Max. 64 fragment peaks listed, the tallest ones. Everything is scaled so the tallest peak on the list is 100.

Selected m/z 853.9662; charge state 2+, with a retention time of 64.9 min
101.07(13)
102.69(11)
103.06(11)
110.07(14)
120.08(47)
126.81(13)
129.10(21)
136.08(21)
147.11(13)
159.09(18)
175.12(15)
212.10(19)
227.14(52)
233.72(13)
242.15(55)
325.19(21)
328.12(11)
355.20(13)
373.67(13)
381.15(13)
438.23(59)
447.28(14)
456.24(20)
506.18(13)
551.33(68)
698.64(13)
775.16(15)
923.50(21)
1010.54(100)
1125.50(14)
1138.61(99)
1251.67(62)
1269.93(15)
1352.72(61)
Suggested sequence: (ac)-ALQTLQSSWVTFRK
How sure: near certain, 99%
PTMs: acetylation on the N-terminus
Error: +1.6 ppm
Intensity explained: 73%
Cleavages seen: 8 of 13
From protein: Phosphatidate cytidylyltransferase, mitochondrial (TAMM41, Q96BW9)
Species: Homo sapiens
Precursor neutral mass: 1705.918 Da
Marked peaks:
101.07(13) "Q immonium"
102.69(11) "?"
103.06(11) "?"
110.07(14) "?"
120.08(47) "F immonium"
126.81(13) "?"
129.10(21) "y1-H2O"
136.08(21) "?"
147.11(13) "y1"
159.09(18) "W immonium"
175.12(15) "?"
212.10(19) "?"
227.14(52) "b2"
233.72(13) "?"
242.15(55) "internal LQ"
325.19(21) "?"
328.12(11) "?"
355.20(13) "b3"
373.67(13) "?"
381.15(13) "?"
438.23(59) "b4-H2O"
447.28(14) "?"
456.24(20) "b4"
506.18(13) "?"
551.33(68) "y4"
698.64(13) "?"
775.16(15) "?"
923.50(21) "y7"
1010.54(100) "y8"
1125.50(14) "?"
1138.61(99) "y9"
1251.67(62) "y10"
1269.93(15) "?"
1352.72(61) "y11"

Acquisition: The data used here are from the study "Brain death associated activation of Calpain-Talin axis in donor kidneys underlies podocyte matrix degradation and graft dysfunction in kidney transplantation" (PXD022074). In terms of species, the sample is from Homo sapiens. Experimental condition: run type: fraction series; material: kidney cortex biopsy, pooled; fraction: gel slice 16. Proteins were subjected to digestion with trypsin. Measured on Q Exactive HF.